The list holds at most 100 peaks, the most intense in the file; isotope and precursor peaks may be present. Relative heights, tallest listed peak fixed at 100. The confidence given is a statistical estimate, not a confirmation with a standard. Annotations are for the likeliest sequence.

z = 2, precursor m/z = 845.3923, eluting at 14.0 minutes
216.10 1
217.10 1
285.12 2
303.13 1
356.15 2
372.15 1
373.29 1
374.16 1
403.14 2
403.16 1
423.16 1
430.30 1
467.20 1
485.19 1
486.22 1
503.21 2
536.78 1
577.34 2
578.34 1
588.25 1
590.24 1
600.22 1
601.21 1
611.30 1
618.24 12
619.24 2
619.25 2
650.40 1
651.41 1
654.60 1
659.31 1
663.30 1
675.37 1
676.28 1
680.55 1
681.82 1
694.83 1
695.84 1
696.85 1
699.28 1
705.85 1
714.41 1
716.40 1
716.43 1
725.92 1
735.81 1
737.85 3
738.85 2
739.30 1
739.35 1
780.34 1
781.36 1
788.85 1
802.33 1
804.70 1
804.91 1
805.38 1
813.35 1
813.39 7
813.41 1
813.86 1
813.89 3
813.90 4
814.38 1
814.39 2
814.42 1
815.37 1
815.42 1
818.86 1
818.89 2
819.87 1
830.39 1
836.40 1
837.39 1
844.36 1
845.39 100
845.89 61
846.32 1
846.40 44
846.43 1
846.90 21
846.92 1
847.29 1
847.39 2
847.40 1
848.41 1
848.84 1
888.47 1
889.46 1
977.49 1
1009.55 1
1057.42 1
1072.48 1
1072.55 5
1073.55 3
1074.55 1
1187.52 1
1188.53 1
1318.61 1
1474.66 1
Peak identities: b2 = 216.10, b3-H2O = 285.12, b3 = 303.13, b4-H2O = 356.15, y3 = 373.29, y4 = 430.30, b5-H2O = 485.19, b5 = 503.21, y10^2 = 536.78, y5 = 577.34, y5+i = 578.34, a6 = 590.24, b6-H2O = 600.22, b6-NH3 = 601.21, b6 = 618.24, b6+i = 619.24, y6-CH4SO = 650.40, y14-CH4SO^2 = 705.85, y6 = 714.41, y14^2 = 737.85, b8 = 802.33, precursor-CH4SO^2 = 813.39, precursor-H2O^2 = 836.40, precursor^2 = 845.39, precursor^2+i = 845.89, precursor^2+2i = 846.40, precursor^2+3i = 846.90, y8 = 888.47, y10 = 1072.55, y10+i = 1073.55, y10+2i = 1074.55, y14 = 1474.66
Interpretation: SQSAEDPSSSHM[Oxidation]GIKI [0.99]
Mods: oxidation on M12
Molecular formula: C68H112N20O28S
Monoisotopic mass: 1688.7676 Da
Backbone bonds with an ion: 9 of 15
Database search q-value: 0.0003
Protein match: Seminal vesicle secretory protein 5 (Svs5, P30933)
Location: 27-42
Protein's organism: Mus musculus
Precursor neutral mass: 1688.770 Da
Stretches of unproven order: S1-Q2, A4-E5, P7-S8, I14-I16

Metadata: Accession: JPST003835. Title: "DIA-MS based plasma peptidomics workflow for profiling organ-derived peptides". Sample organism: Mus musculus. Experimental condition: material: muscle; extract: endogenous peptide extract. Take into account that no protease digestion was applied to these peptides. The spectra were recorded on timsTOF HT.